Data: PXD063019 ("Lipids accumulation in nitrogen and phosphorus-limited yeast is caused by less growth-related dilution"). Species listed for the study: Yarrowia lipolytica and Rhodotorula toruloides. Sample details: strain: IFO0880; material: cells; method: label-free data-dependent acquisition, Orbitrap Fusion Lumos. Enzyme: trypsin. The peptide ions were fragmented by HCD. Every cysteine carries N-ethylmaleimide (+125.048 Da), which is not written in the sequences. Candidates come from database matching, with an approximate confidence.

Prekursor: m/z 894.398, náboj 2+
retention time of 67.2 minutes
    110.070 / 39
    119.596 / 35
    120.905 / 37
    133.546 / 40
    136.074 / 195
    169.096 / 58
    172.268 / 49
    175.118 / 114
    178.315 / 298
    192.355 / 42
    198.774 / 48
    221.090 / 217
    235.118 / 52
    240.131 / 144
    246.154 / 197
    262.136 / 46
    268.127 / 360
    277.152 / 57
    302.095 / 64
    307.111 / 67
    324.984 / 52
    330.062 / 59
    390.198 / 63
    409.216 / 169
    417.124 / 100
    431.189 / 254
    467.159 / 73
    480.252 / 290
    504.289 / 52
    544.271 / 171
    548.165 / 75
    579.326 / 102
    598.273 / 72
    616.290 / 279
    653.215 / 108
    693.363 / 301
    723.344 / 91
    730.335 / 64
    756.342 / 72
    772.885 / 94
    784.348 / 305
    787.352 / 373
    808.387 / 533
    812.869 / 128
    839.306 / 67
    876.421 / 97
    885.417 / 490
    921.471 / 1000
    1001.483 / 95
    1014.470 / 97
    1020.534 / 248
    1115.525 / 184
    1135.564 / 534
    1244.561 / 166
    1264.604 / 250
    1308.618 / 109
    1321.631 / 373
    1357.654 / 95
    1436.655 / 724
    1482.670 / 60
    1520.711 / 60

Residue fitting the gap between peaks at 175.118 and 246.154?
The spacing of 71.036 matches alanine (A), whose residue mass is 71.037.

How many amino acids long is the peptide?
The peptide has 16 residues.

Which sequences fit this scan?
YGMN[Deamidated]GEDVLDNVAYAR (prob. 0.99)

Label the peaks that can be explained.
imm Y (136.074) | y1 (175.118) | b2 (221.090) | y2 (246.154) | internal-N[Deamidated]GE (302.095) | y3 (409.216) | internal-N[Deamidated]GED (417.124) | b4 (467.159) | y4 (480.252) | y5 (579.326) | b6 (653.215) | y6 (693.363) | y14++ (784.348) | y7 (808.387) | y15++ (812.869) | y8 (921.471) | y9 (1020.534) | y10 (1135.564) | y11 (1264.604) | y12 (1321.631) | y13 (1436.655)